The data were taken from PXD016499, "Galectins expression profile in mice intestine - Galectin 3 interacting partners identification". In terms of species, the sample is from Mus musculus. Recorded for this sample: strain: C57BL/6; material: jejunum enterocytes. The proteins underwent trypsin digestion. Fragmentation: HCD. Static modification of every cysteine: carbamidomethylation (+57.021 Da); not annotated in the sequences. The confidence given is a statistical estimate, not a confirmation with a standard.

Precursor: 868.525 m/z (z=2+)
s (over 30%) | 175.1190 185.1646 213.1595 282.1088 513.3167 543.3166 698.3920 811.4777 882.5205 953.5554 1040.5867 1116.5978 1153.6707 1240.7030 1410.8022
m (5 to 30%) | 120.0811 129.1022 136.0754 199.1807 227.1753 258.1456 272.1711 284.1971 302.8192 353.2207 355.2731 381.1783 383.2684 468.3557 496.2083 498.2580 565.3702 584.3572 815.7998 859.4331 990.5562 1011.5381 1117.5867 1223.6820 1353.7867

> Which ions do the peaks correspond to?
1040.5867 -> y10, 1240.7030 -> y12, 513.3167 -> y4, 882.5205 -> y8, 953.5554 -> y9, 811.4777 -> y7, 698.3920 -> y6, 213.1595 -> b2, 1153.6707 -> y11, 1410.8022 -> y14, 185.1646 -> a2, 175.1190 -> y1, 383.2684 -> b4, 284.1971 -> int LGL, 584.3572 -> y5, 565.3702 -> b6-H2O, 258.1456 -> int GLS, 1223.6820 -> y12-NH3, 1353.7867 -> y13, 355.2731 -> a4

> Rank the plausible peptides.
LVLGLSLSAALNAPIQR (firm, 99%)

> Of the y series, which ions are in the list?
y1, y4, y5, y6, y7, y8, y9, y10, y11, y12, y13 and y14.

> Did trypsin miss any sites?
Missed sites: 0.

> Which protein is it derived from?
Methylcrotonoyl-CoA carboxylase beta chain, mitochondrial (Mccc2, Q3ULD5), residues 539 to 555.